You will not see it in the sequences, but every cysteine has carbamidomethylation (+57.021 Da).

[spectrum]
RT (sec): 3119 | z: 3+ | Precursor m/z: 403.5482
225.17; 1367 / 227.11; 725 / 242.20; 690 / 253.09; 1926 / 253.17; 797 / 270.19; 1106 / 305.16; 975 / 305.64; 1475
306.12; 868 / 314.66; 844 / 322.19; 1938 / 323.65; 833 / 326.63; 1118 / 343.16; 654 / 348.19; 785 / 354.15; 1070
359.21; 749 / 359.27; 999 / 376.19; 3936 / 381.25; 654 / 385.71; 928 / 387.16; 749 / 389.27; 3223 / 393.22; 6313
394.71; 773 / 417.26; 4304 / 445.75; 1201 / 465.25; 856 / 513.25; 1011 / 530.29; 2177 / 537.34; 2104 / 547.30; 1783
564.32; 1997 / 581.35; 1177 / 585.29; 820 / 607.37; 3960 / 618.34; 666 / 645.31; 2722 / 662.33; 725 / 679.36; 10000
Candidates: {"RLFFDHAFR": 0.99}
PTMs: none
Elemental formula: C58H81N17O12
Monoisotopic mass: 1207.6251 Da
Precursor mass error: -1.9 ppm
Intensity explained: 64%
Backbone bonds with an ion: 6 of 8
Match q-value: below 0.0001
What each peak is:
242.20	a(2)
253.09	internal DH
253.17	b(2)-NH3
270.19	b(2)
305.16	y(2)-NH3
322.19	y(2)
376.19	y(3)-NH3
389.27	a(3)
393.22	y(3)
417.26	b(3)
513.25	y(4)-NH3
530.29	y(4)
547.30	b(4)-NH3
564.32	b(4)
645.31	y(5)
662.33	b(5)-NH3
679.36	b(5)

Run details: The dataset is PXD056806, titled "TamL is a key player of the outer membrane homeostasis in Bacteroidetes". Species of origin: Flavobacterium johnsoniae. Recorded for this sample: medium: CYE medium. The sample was digested using trypsin. The mass spectrometer used for acquisition was timsTOF Pro.